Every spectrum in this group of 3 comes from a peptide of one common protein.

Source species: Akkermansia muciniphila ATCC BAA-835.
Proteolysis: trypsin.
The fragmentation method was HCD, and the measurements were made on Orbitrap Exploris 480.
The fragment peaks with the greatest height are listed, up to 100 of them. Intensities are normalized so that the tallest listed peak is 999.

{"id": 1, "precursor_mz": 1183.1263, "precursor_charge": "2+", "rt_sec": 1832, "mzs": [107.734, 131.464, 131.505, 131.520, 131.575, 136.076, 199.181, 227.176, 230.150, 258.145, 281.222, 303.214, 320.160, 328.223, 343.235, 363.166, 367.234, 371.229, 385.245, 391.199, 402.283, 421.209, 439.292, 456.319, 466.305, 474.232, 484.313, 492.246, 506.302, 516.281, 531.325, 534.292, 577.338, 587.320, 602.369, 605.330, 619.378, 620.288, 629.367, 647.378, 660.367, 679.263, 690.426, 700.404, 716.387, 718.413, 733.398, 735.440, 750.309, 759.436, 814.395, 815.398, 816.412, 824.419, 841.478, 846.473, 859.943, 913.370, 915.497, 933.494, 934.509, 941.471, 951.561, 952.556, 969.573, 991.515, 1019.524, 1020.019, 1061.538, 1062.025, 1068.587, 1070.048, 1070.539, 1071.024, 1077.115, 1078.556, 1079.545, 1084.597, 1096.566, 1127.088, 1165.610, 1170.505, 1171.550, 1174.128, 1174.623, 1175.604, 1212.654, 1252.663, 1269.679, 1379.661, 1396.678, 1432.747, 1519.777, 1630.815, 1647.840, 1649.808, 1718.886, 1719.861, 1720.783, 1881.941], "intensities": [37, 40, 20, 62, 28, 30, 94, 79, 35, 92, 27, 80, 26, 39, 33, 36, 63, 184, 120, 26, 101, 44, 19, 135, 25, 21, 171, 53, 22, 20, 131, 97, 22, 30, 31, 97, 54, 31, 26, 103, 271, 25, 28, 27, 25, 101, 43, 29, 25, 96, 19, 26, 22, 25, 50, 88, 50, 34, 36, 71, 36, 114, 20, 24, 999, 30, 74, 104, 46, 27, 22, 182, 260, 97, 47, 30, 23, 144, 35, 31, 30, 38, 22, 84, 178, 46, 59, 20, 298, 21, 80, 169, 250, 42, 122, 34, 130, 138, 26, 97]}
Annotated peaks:
- y2 +RK, 303.214
- y3 +V, 402.283
- y4 +E, 531.325
- y5 +E, 660.367
- y6 +V, 759.436
- y8 +PL, 969.573
- y9 +D, 1084.597
- y10 +Q, 1212.654
- y11 +G, 1269.679
- y12 +Y, 1432.747
- y13 +S, 1519.777
- y14 +Q, 1647.840
- y14++, 824.419
- y15 +A, 1718.886
- y15++, 859.943
- y16 +Y, 1881.941
- y16++, 941.471
- y18++ +GV, 1019.524
- y19++ +T, 1070.048
- b2 +LI, 227.176
- b3 +T, 328.223
- b4 +G, 385.245
- b5 +V, 484.313
- b6 +Y, 647.378
- b7 +A, 718.413
- b8 +Q, 846.473
- b10 +SY, 1096.566
- b13 +GQD, 1396.678
- y8-H2O, 951.561
- y11-NH3, 1252.663
- y14-NH3, 1630.815
- b4-H2O, 367.234
- b5-H2O, 466.305
- b6-H2O, 629.367
- b7-H2O, 700.404
- b9-H2O, 915.497
- b10-H2O, 1078.556
- b10-NH3, 1079.545
- b13-NH3, 1379.661
- a2, 199.181
- a5, 456.319
- a6, 619.378
- prec-H2O++, 1174.128
- internal-TGV, 258.145
- internal-GVY, 320.160
- internal-YAQ, 363.166
- internal-ITGV, 371.229
- internal-GVYA, 391.199
- internal-TGVY, 421.209
- imm. Y, 136.076
- y8-H2O 13C, 952.556
- y18++ 13C, 1020.019
- prec-H2O++ 13C, 1174.623
Putative peptide: LITGVYAQSYGQDPLVEEVRK, probability 99%

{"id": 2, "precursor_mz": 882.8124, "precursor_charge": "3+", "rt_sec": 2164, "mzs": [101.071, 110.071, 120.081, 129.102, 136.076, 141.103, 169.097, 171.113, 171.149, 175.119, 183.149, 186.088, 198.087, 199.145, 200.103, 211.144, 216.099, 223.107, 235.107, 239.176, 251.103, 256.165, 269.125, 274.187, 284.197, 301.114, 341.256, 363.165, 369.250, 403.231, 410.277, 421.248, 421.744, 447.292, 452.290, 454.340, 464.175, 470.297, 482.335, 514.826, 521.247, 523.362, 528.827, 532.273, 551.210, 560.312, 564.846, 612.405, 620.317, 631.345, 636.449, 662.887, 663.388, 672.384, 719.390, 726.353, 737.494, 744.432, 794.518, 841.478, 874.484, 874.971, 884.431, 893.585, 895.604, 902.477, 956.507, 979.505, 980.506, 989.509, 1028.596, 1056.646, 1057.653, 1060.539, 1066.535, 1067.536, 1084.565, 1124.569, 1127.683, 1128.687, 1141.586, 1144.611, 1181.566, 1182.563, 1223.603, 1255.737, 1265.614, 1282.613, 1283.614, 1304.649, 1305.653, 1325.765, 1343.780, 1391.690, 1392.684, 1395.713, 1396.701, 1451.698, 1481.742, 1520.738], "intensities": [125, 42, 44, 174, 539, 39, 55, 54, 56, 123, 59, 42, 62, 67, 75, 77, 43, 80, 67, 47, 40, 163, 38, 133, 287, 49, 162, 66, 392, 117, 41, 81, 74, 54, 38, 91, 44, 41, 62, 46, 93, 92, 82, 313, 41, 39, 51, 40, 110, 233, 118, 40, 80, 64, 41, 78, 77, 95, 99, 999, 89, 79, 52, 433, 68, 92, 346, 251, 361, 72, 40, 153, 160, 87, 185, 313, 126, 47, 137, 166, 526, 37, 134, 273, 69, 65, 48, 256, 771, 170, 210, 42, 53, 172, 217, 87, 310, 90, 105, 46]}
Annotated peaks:
- y1 +R, 175.119
- y2 +V, 274.187
- y3 +E, 403.231
- y4 +E, 532.273
- y5 +V, 631.345
- y6 +L, 744.432
- y7 +P, 841.478
- y7++, 421.248
- y8 +D, 956.507
- y9 +Q, 1084.565
- y10 +G, 1141.586
- y11 +Y, 1304.649
- y12 +S, 1391.690
- b2 +AP, 169.097
- b4 +IK, 410.277
- b5 +L, 523.362
- b6 +I, 636.449
- b7 +T, 737.494
- b7++, 369.250
- b8 +G, 794.518
- b9 +V, 893.585
- b9++, 447.292
- b10 +Y, 1056.646
- b10++, 528.827
- b11 +A, 1127.683
- b12 +Q, 1255.737
- y9-NH3, 1067.536
- y10-NH3, 1124.569
- b13-H2O++, 662.887
- a2, 141.103
- internal-PI-CO, 183.149
- internal-GQ, 186.088
- internal-QS-H2O, 198.087
- internal-AQ, 200.103
- internal-PI, 211.144
- internal-QS, 216.099
- internal-SY-CO, 223.107
- internal-YA, 235.107
- internal-SY, 251.103
- internal-GQD, 301.114
- internal-YAQ, 363.165
- internal-YGQD, 464.175
- imm. Q, 101.071
- imm. Y, 136.076
- b10 13C, 1057.653
- b11 13C, 1128.687
- y11 13C, 1305.653
- y12 13C, 1392.684
Putative peptide: APIKLITGVYAQSYGQDPLVEEVR, probability 99%

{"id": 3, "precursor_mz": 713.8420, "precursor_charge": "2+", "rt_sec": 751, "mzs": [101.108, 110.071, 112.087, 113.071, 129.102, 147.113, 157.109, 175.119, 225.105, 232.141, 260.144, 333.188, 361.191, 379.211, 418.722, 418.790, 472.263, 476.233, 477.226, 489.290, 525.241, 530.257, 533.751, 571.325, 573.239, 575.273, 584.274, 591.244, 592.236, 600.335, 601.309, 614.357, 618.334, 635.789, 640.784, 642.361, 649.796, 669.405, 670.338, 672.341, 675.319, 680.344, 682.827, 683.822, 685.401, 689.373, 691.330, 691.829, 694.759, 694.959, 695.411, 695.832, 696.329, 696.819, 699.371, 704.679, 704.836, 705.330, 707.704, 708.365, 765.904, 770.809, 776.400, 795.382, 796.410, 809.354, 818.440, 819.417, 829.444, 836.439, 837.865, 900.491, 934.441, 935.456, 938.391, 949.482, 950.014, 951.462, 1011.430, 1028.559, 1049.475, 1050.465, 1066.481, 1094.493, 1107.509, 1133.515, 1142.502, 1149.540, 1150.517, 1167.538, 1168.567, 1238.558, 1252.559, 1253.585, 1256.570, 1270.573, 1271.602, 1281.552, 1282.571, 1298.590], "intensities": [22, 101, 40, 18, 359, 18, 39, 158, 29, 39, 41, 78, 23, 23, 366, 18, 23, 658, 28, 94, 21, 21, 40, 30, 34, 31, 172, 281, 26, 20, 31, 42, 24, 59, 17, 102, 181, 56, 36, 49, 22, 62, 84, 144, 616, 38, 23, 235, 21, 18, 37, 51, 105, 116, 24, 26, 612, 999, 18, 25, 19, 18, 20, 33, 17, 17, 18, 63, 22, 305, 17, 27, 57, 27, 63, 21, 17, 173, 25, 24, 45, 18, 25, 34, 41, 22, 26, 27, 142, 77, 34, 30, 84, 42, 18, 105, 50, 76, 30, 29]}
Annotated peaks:
- y1 +R, 175.119
- y2 +G, 232.141
- y3 +T, 333.188
- y4 +R, 489.290
- y5 +E, 618.334
- y6 +A, 689.373
- y7 +F, 836.439
- y7++, 418.722
- y8 +D, 951.462
- y8++, 476.233
- y9 +D, 1066.481
- y9++, 533.751
- y10 +T, 1167.538
- y10++, 584.274
- y11 +M, 1298.590
- y11++, 649.796
- b2 +KM, 260.144
- b3 +T, 361.191
- b5 +DD, 591.244
- b7 +FA, 809.354
- b8 +E, 938.391
- b9 +R, 1094.493
- b11 +TG, 1252.559
- y1-H2O, 157.109
- y4-NH3, 472.263
- y5-NH3, 601.309
- y6-NH3, 672.341
- y7-NH3, 819.417
- y8-NH3, 934.441
- y9-NH3, 1049.475
- y9-NH3++, 525.241
- y10-H2O, 1149.540
- y10-NH3, 1150.517
- y10-H2O++, 575.273
- y11-NH3, 1281.552
- y11-H2O++, 640.784
- b5-H2O, 573.239
- a1, 101.108
- prec-H2O++, 704.836
- prec-NH3++, 705.330
- imm. R-NH3, 112.087
Putative peptide: KMTDDFAERTGR, probability 99%

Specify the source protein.
methylmalonyl-CoA mutase (Amuc_1983, B2UNS8).

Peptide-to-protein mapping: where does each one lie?
APIKLITGVYAQSYGQDPLVEEVR (547-570), LITGVYAQSYGQDPLVEEVRK (551-571), KMTDDFAERTGR (571-582).

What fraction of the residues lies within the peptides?
They account for 36 of the protein's 714 residues (5%).